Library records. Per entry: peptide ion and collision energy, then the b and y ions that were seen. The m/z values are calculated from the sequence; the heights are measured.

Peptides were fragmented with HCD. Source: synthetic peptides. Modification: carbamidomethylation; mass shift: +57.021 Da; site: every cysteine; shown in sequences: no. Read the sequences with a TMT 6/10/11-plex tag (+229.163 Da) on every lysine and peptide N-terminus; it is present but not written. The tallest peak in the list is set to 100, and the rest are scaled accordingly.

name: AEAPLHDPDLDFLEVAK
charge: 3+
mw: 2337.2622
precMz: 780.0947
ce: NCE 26
mz: [376.2757,424.7450,447.3128,482.2585,501.2870,546.3813,588.2983,644.8404,675.4238,688.3871,702.3538,711.4238,775.8881,788.5079,814.4301,832.4301,848.4828,896.9514,935.5764,946.4856,963.5097,982.0042,1050.6033,1375.7671]
intensity: [29,19,57,100,5,43,29,24,52,19,67,19,52,24,5,43,10,43,19,24,19,10,10,14]
assignment: ["y1","b6^2","y2","b7^2","b3","y3","b9^2","b10^2","y4","y10^2","b11^2","b5","b12^2","y5","y12^2","b13^2","b6","b14^2","y6","b15^2","b7","b16^2","y7","y10"]

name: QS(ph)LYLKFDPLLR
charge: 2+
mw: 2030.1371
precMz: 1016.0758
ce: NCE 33
mz: [175.1190,288.2030,358.2288,498.3398,525.2272,613.3668,753.9659,760.4352,801.3745,914.4586,929.0200,1117.6931,1533.8119]
intensity: [8,1,5,100,1,1,2,2,2,1,1,2,5]
assignment: ["y1","y2","b1","y4","b2","y5","y10^2","y6","b4","b5","b11^2","y7","b8"]

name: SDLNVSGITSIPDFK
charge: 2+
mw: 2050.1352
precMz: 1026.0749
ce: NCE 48
mz: [317.2022,376.2757,432.2292,523.3442,545.3132,638.3711,659.3562,735.4238,758.4246,845.4566,902.4781,1015.5621]
intensity: [17,15,100,26,19,2,39,10,9,5,7,2]
assignment: ["b1","y1","b2","y2","b3","y3","b4","y4","b5","b6","b7","b8"]

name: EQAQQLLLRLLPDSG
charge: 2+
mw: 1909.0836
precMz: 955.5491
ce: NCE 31
mz: [359.2128,375.1510,487.2714,488.2351,558.3085,655.3931,686.3671,711.9351,757.4203,768.4772,814.4257,817.0035,870.5043,874.5170,918.0330,927.5097,1040.5938,1096.6725,1153.6779,1224.7311,1309.7789,1352.7897,1422.8630,1423.8268,1535.9470,1551.8854]
intensity: [14,22,8,3,8,13,8,16,5,70,10,4,6,100,8,11,7,3,3,3,1,5,1,5,7,4]
assignment: ["b1","y4","b2","y5","b3","b9^2","b4","b10^2","y7","b11^2","b5","b12^2","y8","b13^2","b14^2","b6","b7","y10","b8","y11","b9","y12","b10","y13","b11","y14"]

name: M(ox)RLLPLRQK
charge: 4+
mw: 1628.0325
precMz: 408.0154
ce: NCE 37
mz: [252.6708,267.1570,290.8623,323.6990,330.7213,376.2757,380.2411,387.2634,418.2853,435.7898,485.3095,492.3318,504.3343,548.8738,627.3893]
intensity: [1,5,4,5,3,45,18,8,18,100,12,22,26,17,6]
assignment: ["y2^2","b2^2","y5^3","b3^2","y3^2","y1","b4^2","y4^2","y8^3","y5^2","b6^2","y6^2","y2","y7^2","b8^2"]

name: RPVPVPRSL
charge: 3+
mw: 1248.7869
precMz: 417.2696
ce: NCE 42
mz: [132.1019,193.6393,219.1339,242.1657,291.6999,334.7081,340.2263,375.2350,386.2713,389.7605,438.2869,472.2878,483.3241,571.3562,582.3925,668.4090,679.4453,767.4774,778.5137,864.5302]
intensity: [24,35,11,10,43,3,77,4,16,79,7,100,6,18,9,78,4,3,10,18]
assignment: ["y1","b1^2","y2","b2^2","b3^2","y6^2","b4^2","y3","b1","b5^2","b6^2","y4","b2","y5","b3","y6","b4","y7","b5","y8"]

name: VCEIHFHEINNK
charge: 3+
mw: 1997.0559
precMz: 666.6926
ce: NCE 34
mz: [329.2386,376.2757,434.7310,489.2693,490.3187,492.2772,508.2653,565.8114,576.7947,604.3616,618.3119,634.3409,641.3160,690.8829,697.8580,717.4457,731.3959,754.8795,811.9010,835.4196,846.4882,868.4548,983.5472,1015.5233,1130.6156,1152.5822]
intensity: [10,21,77,4,29,59,27,21,52,82,54,14,100,8,20,85,72,10,5,5,71,67,30,38,7,2]
assignment: ["b1","y1","b5^2","b2","y2","y6^2","b6^2","y7^2","b7^2","y3","b3","y8^2","b8^2","y9^2","b9^2","y4","b4","b10^2","b11^2","y11^2","y5","b5","y6","b6","y7","b7"]

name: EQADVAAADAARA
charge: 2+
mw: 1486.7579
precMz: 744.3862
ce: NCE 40
mz: [246.1561,317.1932,359.2128,388.2303,487.2714,503.2572,558.3085,574.2944,645.3315,673.3354,699.8624,716.3686,772.4039,815.4370,843.4410,914.4781,930.4639,985.5152,1001.5010,1100.5421,1129.5596,1171.5792]
intensity: [7,36,39,100,23,6,9,5,7,69,3,8,25,26,21,10,6,3,6,12,5,2]
assignment: ["y2","y3","b1","y4","b2","y5","b3","y6","y7","b4","b12^2","y8","b5","y9","b6","b7","y10","b8","y11","b9","y12","b10"]

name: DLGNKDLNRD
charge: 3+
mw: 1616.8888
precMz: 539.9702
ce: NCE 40
mz: [290.1459,345.1971,404.1888,458.2812,493.8054,515.3027,517.2729,551.3188,580.8147,607.8609,629.3456,632.2998,637.3568,664.8824]
intensity: [3,33,2,9,13,11,53,100,6,12,8,4,32,22]
assignment: ["y2","b1","y3","b2","b5^2","b3","y4","b6^2","y8^2","b7^2","b4","y5","y9^2","b8^2"]